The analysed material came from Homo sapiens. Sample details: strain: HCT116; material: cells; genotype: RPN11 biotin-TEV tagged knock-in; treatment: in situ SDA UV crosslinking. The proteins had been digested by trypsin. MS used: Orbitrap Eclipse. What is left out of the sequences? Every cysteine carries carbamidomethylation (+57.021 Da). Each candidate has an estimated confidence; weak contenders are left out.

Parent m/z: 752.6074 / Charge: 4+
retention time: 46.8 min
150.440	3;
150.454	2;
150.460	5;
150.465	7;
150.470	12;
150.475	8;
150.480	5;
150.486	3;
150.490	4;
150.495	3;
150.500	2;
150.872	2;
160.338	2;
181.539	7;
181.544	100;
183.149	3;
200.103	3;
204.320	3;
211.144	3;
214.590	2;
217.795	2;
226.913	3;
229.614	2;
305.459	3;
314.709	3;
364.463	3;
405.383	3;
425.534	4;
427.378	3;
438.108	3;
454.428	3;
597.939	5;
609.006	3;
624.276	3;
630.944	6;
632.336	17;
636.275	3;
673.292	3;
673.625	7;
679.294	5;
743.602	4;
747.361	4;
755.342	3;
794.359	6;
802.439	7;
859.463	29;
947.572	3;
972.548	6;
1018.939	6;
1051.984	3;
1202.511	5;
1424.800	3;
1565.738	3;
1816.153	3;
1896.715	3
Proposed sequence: PLVYNM[Oxidation]SHEDPGNVSYSEIGGLSEQIR (55%)
Neutral mass: 3006.400 Da
Marked peaks:
- y5, 632.336
- y7, 802.439
- y8, 859.463
- y9, 972.548
- b2, 211.144
- b10, 1202.511
- a2, 183.149